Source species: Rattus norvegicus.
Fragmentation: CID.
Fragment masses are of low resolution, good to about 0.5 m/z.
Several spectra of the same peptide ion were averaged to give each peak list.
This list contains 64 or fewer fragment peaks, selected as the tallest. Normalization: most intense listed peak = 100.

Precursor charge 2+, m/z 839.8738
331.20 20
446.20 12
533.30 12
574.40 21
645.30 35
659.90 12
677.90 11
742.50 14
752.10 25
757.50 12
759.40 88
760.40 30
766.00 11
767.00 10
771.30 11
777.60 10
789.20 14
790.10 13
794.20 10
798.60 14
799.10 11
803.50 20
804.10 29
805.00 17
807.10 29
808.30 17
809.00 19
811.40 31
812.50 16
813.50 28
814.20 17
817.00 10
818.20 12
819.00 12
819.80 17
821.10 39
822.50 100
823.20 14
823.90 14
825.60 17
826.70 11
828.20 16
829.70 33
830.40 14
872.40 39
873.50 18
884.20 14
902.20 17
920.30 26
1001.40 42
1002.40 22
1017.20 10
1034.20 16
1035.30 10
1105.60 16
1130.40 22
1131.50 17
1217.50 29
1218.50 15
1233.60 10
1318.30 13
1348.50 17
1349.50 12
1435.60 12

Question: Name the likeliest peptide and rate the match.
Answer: ASSDTSEELNAQDSPK, probability 99%

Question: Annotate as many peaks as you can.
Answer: y3 at 331.20, y4 at 446.20, y6 at 645.30, y7 at 759.40, y8 at 872.40, y9 at 1001.40, y10 at 1130.40, y11 at 1217.50, y12 2+ at 659.90, b8 at 807.10, b9 at 920.30, b12 at 1233.60, b13 at 1348.50, b14 at 1435.60, b8-H2O at 789.20, y7 iso1 at 760.40, y8 iso1 at 873.50, y9 iso1 at 1002.40, y10 iso1 at 1131.50, y11 iso1 at 1218.50, b13 iso1 at 1349.50

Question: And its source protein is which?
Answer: Na(+)/H(+) exchange regulatory cofactor NHE-RF1 (Nherf1, Q9JJ19), residues 286 to 301.